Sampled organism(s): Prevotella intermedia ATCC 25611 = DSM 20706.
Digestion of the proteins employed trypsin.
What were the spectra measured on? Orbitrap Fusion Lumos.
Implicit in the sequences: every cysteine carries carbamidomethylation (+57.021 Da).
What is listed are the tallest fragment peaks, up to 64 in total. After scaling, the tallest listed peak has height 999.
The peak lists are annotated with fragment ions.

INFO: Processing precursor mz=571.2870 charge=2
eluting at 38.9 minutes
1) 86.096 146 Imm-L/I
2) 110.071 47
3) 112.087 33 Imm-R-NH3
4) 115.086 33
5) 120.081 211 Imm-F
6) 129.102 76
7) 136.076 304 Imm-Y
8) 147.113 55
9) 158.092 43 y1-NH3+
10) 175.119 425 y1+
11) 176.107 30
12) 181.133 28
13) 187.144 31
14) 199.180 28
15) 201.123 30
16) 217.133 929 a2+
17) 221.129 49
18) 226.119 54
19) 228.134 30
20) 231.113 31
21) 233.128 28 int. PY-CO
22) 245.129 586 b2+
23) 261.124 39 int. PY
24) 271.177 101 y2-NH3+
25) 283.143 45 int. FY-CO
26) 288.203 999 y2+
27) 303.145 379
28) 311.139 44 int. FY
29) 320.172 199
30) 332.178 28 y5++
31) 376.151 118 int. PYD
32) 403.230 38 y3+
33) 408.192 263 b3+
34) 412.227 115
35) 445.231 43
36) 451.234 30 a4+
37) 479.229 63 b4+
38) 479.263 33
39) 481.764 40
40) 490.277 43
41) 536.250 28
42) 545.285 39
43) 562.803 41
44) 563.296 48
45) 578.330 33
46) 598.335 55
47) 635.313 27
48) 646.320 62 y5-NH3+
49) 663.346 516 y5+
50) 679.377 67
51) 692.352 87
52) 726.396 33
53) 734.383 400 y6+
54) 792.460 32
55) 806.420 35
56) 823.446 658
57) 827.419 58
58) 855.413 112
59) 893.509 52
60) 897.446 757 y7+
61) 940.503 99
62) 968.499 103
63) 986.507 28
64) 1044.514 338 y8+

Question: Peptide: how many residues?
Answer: It contains 9 residues.

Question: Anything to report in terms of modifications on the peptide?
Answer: No, none to report.

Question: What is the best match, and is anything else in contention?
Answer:
  PFYAPYDIR	0.99

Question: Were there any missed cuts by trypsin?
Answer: None present.

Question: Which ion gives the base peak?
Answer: m/z 288.203, ion y2+, the last 2 residues (IR), charge 1+.

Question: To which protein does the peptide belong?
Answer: Uncharacterized protein (CTI16_00210, A0AAJ3V9A7), residues 906 to 914; it is shared, with other genes numbering 8.

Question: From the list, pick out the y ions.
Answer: y1, y2, y3, y5, y6, y7 and y8.